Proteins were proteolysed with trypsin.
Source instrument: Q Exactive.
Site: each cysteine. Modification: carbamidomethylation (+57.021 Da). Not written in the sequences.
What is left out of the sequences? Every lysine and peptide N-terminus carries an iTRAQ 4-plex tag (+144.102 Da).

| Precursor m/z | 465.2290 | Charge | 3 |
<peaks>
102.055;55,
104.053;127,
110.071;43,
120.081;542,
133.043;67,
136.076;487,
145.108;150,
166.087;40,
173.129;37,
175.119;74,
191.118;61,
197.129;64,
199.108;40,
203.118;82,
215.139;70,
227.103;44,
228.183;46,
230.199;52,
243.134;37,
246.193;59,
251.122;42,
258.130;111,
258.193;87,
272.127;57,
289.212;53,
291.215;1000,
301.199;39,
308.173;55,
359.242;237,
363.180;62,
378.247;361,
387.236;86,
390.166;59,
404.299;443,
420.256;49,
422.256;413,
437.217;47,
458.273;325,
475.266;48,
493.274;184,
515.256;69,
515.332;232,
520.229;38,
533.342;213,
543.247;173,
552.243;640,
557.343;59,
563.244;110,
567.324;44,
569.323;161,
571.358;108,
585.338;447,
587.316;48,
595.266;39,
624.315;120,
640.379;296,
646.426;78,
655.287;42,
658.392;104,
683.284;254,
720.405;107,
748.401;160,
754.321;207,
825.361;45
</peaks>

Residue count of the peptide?
A total of 9 residues.

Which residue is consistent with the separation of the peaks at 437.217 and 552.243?
It works out to 115.026, which fits aspartate (D) (residue mass 115.027).

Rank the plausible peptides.
  YEDMAAFMK 0.99

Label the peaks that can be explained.
291.215,y1
422.256,y2
569.323,y3
308.173,b1
437.217,b2
552.243,b3
683.284,b4
754.321,b5
825.361,b6
203.118,y2-NH3^2+
655.287,a4
102.055,immonium E
104.053,immonium M
120.081,immonium F
136.076,immonium Y
145.108,tag ion

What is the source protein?
14-3-3 protein sigma (Sfn, O70456), residues 19 to 27.